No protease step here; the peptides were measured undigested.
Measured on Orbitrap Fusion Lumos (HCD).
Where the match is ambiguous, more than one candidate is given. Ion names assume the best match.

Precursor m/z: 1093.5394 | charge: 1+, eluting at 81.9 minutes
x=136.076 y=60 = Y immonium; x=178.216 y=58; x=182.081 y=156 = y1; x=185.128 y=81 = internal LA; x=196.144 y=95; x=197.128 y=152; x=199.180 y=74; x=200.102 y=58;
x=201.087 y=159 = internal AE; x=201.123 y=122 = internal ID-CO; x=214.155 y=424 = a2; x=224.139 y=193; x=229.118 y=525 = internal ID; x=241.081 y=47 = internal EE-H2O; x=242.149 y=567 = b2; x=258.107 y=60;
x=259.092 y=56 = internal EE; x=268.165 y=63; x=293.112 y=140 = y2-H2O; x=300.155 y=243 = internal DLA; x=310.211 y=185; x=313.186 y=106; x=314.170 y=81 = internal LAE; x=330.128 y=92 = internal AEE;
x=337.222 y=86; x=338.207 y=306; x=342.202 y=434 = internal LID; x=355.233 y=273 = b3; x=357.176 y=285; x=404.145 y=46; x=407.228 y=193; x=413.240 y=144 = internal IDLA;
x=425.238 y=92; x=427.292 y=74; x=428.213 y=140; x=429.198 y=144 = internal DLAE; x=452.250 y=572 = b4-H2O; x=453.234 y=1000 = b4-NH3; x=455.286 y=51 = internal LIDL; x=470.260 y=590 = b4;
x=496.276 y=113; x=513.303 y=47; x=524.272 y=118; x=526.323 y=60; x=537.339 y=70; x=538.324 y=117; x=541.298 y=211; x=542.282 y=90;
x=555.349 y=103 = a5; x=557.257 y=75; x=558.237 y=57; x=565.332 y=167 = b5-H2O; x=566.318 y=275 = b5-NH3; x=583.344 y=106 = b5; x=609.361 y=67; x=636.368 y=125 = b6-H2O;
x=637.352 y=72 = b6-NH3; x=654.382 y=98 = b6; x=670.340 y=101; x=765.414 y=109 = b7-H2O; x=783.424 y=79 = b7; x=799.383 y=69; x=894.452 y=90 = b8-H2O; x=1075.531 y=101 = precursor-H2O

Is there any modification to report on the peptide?
None to report.

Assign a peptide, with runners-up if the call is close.
QLIDLAEEY (high)

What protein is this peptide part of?
Phosphatidylinositol-3,5-bisphosphate 3-phosphatase MTMR6 (MTMR6, Q9Y217), residues 126 to 134.

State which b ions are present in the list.
b2, b3, b4, b5, b6 and b7.